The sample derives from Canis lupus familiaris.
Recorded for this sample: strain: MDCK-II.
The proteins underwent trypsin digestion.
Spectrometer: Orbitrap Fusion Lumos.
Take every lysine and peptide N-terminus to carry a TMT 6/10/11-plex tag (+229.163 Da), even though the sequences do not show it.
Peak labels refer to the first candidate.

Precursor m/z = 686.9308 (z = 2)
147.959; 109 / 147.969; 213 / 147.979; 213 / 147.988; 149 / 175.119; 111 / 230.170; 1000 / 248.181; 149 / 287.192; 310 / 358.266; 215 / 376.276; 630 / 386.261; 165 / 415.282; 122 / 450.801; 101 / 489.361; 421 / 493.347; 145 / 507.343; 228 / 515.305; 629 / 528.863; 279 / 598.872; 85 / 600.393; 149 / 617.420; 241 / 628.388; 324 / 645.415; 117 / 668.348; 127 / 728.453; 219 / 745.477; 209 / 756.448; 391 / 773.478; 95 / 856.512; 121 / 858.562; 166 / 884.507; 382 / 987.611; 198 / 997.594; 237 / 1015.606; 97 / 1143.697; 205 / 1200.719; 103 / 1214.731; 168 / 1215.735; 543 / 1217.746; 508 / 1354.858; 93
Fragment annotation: y1 +K at 376.276, y2 +L at 489.361, y3 +Q at 617.420, y4 +Q at 745.477, y5 +L at 858.562, y6 +E at 987.611, b1 +G at 287.192, b2 +V at 386.261, b3 +E at 515.305, b4 +L at 628.388, b5 +Q at 756.448, b6 +Q at 884.507, b7 +L at 997.594, y3-NH3 at 600.393, y4-NH3 at 728.453, a2 at 358.266, a6 at 856.512, whole tag at 230.170
Peptide call: GVELQQLK - near certain
Modifications: only the fixed ones
Molecular formula: C56[13C]8H111N13[15N]2O17
Mass error: -1.5 ppm
Intensity explained: 60%
Backbone bonds with an ion: 7 of 7
Observed mass: 1371.847 Da